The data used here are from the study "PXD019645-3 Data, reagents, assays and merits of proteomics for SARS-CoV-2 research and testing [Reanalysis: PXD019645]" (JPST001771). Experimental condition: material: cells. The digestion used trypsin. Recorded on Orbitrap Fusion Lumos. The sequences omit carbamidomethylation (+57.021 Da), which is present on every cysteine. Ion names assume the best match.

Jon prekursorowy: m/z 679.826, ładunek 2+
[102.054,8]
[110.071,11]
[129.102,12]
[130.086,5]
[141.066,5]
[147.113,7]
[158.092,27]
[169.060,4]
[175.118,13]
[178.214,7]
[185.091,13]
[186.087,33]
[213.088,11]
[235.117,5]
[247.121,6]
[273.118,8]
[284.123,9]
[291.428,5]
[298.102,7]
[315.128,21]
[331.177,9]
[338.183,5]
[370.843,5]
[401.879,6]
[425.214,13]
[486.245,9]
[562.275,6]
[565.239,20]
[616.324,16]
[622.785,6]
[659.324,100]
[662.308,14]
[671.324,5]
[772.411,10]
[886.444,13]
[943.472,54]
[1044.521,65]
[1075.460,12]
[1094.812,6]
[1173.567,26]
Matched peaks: 659.324 (y5), 1044.521 (y9), 943.472 (y8), 186.087 (b2), 158.092 (a2), 1173.567 (y10), 315.128 (b3), 886.444 (y7), 425.214 (y3), 175.118 (y1), 110.071 (imm. H), 772.411 (y6), 102.054 (imm. E), 273.118 (int(TGN)), 298.102 (b3-NH3), 562.275 (y4), 338.183 (y2), 671.324 (p-NH3++), 235.117 (int(PH)), 169.060 (b2-NH3)
Sequence: NAETGNLPHSYR (very strong, 99%)
PTMs: none; Formula: C57H87N19O20; Theoretical neutral mass: 1357.6375 Da; Explained intensity: 70%; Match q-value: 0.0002; Neutral mass: 1357.637 Da; Residues whose order the peaks leave open: N1-A2